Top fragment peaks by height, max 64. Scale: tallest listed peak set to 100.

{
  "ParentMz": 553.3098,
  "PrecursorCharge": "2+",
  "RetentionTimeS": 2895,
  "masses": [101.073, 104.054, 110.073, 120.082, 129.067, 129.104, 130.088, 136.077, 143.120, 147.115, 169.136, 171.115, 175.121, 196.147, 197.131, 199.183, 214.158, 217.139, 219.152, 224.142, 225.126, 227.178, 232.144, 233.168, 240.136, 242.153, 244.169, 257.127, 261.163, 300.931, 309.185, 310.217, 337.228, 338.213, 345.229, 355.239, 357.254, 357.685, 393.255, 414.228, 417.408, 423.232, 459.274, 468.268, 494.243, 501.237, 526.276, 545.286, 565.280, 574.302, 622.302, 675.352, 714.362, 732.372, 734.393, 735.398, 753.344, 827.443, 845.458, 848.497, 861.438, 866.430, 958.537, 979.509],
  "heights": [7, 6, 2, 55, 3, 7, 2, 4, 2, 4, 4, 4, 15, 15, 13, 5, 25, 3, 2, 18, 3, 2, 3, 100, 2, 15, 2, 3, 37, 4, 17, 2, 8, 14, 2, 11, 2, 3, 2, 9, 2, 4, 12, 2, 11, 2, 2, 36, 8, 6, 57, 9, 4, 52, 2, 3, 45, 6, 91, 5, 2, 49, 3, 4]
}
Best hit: FILGTDNIGR
P(correct): 99%
Other contenders: none
Mass error: +11.1 ppm
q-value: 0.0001
Measured neutral mass: 1104.605 Da
Residues whose order the peaks leave open: none
Assigned peaks: 233.168: a2, 845.458: y8, 120.082: imm F, 732.372: y7, 261.163: b2, 175.121: y1, 459.274: y4, 675.352: y6, 414.228: y8-H2O++, 574.302: y5, 827.443: y8-H2O, 199.183: internal-IL-CO, 714.362: y7-H2O, 171.115: internal-LG, 423.232: y8++, 232.144: y2, 958.537: y9, 357.685: y7-H2O++, 143.120: internal-LG-CO, 227.178: internal-IL, 345.229: y3
Another precursor seems to contribute: QLLMGAGFDR (2+), giving 242.153: b2, 355.239: b3, 494.243: y4, 565.280: y5, 622.302: y6, 753.344: y7, 866.430: y8, 979.509: y9

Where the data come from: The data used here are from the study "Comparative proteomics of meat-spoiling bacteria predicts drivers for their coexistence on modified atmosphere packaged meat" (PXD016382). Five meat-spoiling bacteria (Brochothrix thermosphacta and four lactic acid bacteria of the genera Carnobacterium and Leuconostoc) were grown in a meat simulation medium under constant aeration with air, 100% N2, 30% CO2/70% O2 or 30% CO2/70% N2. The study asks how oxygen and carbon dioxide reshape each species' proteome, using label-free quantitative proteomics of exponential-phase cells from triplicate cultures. Recorded for this sample: material: bacterial cells; medium: meat simulation medium; time: exponential growth phase. Protease used: trypsin. Measured on Q Exactive HF-X (HCD).